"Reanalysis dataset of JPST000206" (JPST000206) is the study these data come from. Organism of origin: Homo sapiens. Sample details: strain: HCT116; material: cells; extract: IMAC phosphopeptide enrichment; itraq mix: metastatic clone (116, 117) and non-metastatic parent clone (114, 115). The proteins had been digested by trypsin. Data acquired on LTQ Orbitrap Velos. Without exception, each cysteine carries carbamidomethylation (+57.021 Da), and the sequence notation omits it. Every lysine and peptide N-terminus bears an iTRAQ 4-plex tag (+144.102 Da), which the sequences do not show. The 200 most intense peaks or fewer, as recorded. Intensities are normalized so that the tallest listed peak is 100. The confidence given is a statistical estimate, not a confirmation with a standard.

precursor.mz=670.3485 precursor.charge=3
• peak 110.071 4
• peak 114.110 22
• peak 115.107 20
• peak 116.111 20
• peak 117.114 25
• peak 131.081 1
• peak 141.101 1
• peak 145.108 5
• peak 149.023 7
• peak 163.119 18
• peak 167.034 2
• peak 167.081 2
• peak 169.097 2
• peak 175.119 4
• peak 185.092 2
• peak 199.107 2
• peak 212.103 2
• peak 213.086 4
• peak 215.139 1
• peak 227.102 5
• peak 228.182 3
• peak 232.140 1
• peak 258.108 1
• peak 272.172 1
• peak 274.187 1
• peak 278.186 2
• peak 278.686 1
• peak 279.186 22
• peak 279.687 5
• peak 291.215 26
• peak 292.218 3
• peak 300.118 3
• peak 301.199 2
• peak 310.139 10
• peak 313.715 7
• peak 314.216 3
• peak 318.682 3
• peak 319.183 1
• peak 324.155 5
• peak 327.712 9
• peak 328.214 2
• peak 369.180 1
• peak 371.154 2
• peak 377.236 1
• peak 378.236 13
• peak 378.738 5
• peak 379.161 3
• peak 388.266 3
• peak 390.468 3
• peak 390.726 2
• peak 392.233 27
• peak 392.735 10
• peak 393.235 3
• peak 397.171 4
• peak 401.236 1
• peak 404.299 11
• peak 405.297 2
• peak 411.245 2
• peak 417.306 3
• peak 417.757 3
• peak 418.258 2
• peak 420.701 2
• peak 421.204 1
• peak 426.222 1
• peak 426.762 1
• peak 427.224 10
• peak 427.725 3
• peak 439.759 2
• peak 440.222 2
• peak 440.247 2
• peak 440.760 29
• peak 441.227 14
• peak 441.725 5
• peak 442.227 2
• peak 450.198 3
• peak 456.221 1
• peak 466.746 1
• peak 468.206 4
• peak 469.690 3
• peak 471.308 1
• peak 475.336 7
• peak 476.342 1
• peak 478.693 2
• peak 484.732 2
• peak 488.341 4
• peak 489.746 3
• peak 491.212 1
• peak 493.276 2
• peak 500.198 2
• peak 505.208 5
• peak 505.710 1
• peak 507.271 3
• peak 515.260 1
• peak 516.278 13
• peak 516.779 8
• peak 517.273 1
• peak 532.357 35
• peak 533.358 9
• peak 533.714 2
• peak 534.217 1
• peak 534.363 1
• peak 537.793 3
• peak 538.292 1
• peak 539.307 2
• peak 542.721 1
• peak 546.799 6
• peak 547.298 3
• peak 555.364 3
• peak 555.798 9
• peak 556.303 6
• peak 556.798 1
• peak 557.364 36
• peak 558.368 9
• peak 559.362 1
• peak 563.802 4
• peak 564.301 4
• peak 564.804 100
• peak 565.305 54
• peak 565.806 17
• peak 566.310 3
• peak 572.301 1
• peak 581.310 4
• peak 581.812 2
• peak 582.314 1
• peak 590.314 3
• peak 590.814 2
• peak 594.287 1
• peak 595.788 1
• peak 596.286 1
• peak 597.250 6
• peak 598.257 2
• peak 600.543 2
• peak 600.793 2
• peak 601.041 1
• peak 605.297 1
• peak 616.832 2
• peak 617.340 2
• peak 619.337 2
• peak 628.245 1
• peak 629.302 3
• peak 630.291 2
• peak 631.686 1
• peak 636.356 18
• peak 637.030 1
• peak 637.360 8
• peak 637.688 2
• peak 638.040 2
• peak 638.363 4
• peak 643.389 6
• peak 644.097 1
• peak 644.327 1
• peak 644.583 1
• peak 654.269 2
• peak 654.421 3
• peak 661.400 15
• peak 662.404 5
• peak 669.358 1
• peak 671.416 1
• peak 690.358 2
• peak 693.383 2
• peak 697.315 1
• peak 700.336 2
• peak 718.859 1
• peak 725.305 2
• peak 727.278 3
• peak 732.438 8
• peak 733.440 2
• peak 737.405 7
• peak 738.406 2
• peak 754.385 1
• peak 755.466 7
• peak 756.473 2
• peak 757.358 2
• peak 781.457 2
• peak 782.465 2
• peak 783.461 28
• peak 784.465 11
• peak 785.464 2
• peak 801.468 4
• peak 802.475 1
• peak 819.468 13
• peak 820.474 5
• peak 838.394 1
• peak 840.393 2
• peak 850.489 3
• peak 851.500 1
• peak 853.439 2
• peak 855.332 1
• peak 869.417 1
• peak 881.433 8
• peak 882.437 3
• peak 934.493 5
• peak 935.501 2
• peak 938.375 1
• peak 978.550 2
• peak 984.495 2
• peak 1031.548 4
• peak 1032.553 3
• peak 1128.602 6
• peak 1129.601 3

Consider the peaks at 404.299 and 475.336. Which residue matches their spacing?
The match is alanine (A): gap 71.037, residue mass 71.037.

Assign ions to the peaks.
y1 +K 291.215, y2 +L 404.299, y3 +A 475.336, y4 +G 532.357, y5 +E 661.400, y6 +A 732.438, y7 +S 819.468, y8 +D 934.493, y9 +P 1031.548, y9++ 516.278, y10 +P 1128.602, y10++ 564.804, b1 +K 417.306, b2 +A 488.341, b5 +S(ph)PE 881.433, b5++ 441.227, b6++ +P 489.746, b8++ +PD 595.788, y1-NH3 274.187, y5-H2O 643.389, y7-H2O++ 401.236, y9-H2O++ 507.271, y10-H2O++ 555.798, b3-H3PO4 557.364, b3-H3PO4++ 279.186, b4-H3PO4 654.421, b4-H3PO4++ 327.712, b5-H3PO4 783.461, b5-H3PO4++ 392.233, b6-H3PO4++ 440.760, b8-H3PO4++ 546.799, b9-H3PO4++ 590.314, b11-H3PO4++ 690.358, b12-H3PO4++ 718.859, b13-H3PO4++ 754.385, a5 853.439, int. PD-CO 185.092, int. PE-CO 199.107, int. PD 213.086, int. PE 227.102, int. AEG 258.108, int. PDS 300.118, int. PPD 310.139, int. PEP 324.155, int. PDSA 371.154, int. PPDS 397.171, int. PEPP 421.204, int. PPDSA 468.206, int. PDSAE 500.198, int. PPDSAE 597.250, whole tag 145.108, tag reporter 114.110, tag reporter 115.107, tag reporter 116.111, tag reporter 117.114, b3-H3PO4++ isotope 279.687, y1 isotope 292.218, b4-H3PO4++ isotope 328.214, b5-H3PO4++ isotope 392.735, b5-H3PO4++ 2nd isotope 393.235, y2 isotope 405.297, b5++ isotope 441.725, b5++ 2nd isotope 442.227, y3 isotope 476.342, y9++ isotope 516.779, y9++ 2nd isotope 517.273, y4 isotope 533.358, y4 2nd isotope 534.363, b8-H3PO4++ isotope 547.298, y10-H2O++ isotope 556.303, y10-H2O++ 2nd isotope 556.798, b3-H3PO4 isotope 558.368, b3-H3PO4 2nd isotope 559.362, y10++ isotope 565.305, y10++ 2nd isotope 565.806, y10++ 3rd isotope 566.310, b9-H3PO4++ isotope 590.814, b8++ isotope 596.286, int. PPDSAE isotope 598.257, y5 isotope 662.404, y6 isotope 733.440, b5-H3PO4 isotope 784.465, b5-H3PO4 2nd isotope 785.464, y7 isotope 820.474, b5 isotope 882.437, y8 isotope 935.501, y9 isotope 1032.553, y10 isotope 1129.601

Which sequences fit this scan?
1) KAS(ph)PEPPDSAEGALK [0.99]

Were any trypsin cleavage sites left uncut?
1, after K1.